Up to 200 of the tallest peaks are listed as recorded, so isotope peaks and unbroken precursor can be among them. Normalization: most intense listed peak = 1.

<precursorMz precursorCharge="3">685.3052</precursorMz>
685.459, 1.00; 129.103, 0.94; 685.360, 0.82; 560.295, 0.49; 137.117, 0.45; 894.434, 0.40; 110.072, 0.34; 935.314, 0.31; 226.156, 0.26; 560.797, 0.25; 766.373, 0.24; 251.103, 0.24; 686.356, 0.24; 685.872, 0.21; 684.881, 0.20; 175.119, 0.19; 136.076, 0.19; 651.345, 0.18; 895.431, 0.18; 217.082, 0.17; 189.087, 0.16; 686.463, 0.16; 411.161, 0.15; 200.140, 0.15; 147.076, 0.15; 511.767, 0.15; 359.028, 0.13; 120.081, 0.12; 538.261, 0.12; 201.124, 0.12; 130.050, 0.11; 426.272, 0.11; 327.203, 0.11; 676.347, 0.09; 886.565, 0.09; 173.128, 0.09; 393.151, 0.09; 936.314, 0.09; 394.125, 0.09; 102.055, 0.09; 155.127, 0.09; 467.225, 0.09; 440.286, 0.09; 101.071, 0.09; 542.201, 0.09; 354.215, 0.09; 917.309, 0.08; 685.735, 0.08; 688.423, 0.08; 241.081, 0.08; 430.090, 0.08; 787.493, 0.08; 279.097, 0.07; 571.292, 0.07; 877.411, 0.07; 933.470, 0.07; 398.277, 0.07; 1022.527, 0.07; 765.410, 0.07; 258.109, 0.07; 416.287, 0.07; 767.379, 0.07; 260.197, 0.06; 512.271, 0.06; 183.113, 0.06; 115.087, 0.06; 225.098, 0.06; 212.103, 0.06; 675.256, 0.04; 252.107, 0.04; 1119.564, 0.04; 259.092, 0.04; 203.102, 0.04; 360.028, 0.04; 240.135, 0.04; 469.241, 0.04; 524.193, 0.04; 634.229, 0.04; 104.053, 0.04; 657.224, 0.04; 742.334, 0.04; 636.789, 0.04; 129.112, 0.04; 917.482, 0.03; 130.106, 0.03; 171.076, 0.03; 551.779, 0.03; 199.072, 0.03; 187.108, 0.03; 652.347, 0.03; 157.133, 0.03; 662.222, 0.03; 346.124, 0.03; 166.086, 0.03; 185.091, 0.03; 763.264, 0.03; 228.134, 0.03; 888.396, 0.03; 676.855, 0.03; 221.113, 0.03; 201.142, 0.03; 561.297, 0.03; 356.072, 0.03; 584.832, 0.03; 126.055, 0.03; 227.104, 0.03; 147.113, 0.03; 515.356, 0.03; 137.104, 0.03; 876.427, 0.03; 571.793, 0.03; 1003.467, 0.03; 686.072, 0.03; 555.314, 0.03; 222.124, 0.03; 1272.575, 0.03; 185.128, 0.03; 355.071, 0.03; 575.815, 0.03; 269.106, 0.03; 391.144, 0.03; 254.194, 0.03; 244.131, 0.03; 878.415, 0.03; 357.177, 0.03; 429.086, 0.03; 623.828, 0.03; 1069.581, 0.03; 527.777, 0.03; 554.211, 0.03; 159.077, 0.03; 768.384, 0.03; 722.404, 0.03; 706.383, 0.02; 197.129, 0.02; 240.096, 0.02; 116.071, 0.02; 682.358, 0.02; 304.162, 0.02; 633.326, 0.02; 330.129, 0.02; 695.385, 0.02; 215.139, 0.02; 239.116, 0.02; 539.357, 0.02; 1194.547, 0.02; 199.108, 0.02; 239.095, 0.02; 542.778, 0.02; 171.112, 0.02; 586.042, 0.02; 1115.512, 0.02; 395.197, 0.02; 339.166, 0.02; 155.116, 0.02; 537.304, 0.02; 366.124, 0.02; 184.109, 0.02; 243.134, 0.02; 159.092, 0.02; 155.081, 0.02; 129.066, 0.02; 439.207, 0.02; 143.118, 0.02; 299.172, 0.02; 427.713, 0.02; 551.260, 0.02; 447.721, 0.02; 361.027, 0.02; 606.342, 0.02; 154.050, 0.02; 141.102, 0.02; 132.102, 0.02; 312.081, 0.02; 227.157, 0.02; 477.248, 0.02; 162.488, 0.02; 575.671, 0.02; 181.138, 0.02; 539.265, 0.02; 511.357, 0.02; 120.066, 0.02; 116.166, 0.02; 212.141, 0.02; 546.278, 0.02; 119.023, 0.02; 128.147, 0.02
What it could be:
1. DYDMHTGDPKQDLAYER (firm)
Mods: none
Molecular formula: C87H128N24O32S
Calculated monoisotopic mass: 2052.8847 Da
Measured neutral mass: 2052.894 Da
Labelled peaks: y1 +R at 175.12; y2 +E at 304.16; y3 +Y at 467.23; y4 +A at 538.26; y5 +L at 651.35; y6 +D at 766.37; y7 +Q at 894.43; y7^2 at 447.72; y8 +K at 1022.53; y8^2 at 511.77; y9 +P at 1119.56; y9^2 at 560.30; y15^2 at 888.40; b2 +DY at 279.10; b3 +D at 394.13; b5 +MH at 662.22; b6 +T at 763.26; b8 +GD at 935.31; y5-H2O at 633.33; y7-H2O at 876.43; y7-NH3 at 877.41; y7-NH3^2 at 439.21; y9-NH3^2 at 551.78; b8-H2O at 917.31; a2 at 251.10; a3 at 366.12; a5 at 634.23; internal PKQ at 354.22; internal QDL at 357.18; internal HTGD at 411.16; internal DPKQ at 469.24; imm. Q at 101.07; imm. E at 102.06; imm. M at 104.05; imm. H at 110.07; imm. R at 129.11; imm. Y at 136.08; a2 iso1 at 252.11; y8^2 iso1 at 512.27; y4 iso1 at 539.27; y9^2 iso1 at 560.80; y9^2 iso2 at 561.30; y5 iso1 at 652.35; y6 iso1 at 767.38; y6 iso2 at 768.38; y7-NH3 iso1 at 878.42; y7 iso1 at 895.43; b8 iso1 at 936.31

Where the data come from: Sample source (organism): Homo sapiens. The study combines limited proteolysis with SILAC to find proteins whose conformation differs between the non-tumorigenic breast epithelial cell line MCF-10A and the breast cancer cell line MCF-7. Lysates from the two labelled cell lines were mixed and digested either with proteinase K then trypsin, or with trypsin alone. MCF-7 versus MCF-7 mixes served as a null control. The peptide ions were fragmented by HCD.